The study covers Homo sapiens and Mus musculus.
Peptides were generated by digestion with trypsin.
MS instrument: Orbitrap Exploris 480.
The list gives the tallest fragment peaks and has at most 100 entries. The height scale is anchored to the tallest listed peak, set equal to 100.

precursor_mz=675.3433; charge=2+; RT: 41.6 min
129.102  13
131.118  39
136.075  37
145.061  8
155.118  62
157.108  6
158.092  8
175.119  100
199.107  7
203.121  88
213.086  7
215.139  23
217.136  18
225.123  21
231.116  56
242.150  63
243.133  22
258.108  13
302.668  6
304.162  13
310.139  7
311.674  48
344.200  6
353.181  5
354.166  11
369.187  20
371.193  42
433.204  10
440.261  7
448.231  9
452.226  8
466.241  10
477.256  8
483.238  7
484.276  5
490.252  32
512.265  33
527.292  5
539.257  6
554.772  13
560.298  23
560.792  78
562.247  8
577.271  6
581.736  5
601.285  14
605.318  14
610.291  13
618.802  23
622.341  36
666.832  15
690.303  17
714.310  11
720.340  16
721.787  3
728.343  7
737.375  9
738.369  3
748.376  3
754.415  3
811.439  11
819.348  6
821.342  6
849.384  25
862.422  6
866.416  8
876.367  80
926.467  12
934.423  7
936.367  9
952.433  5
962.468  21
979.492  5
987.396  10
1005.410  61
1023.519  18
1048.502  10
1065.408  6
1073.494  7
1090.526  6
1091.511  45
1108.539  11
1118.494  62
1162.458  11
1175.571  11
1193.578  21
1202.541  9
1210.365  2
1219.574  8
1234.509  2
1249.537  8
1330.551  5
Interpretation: LQELEDQYRR
Reliability: 99%
Also possible: none found
PTMs: none | Calculated mass: 1348.6735 Da | Mass error: -1.1 ppm | Explained intensity: 38% | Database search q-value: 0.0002
Assigned peaks: 175.119 = y1, 622.341 = y4, 737.375 = y5, 369.187 = y5 2+, 866.416 = y6, 979.492 = y7, 490.252 = y7 2+, 1108.539 = y8, 554.772 = y8 2+, 618.802 = y9 2+, 242.150 = b2, 371.193 = b3, 484.276 = b4, 728.343 = b6, 1175.571 = b9, 157.108 = y1-H2O, 158.092 = y1-NH3, 477.256 = y3-NH3, 605.318 = y4-NH3, 720.340 = y5-NH3, 849.384 = y6-NH3, 962.468 = y7-NH3, 1090.526 = y8-H2O, 1091.511 = y8-NH3, 1219.574 = y9-NH3, 610.291 = y9-NH3 2+, 225.123 = b2-NH3, 353.181 = b3-H2O, 354.166 = b3-NH3, 666.832 = p-NH3 2+, 448.231 = int QYR, 136.075 = imm Y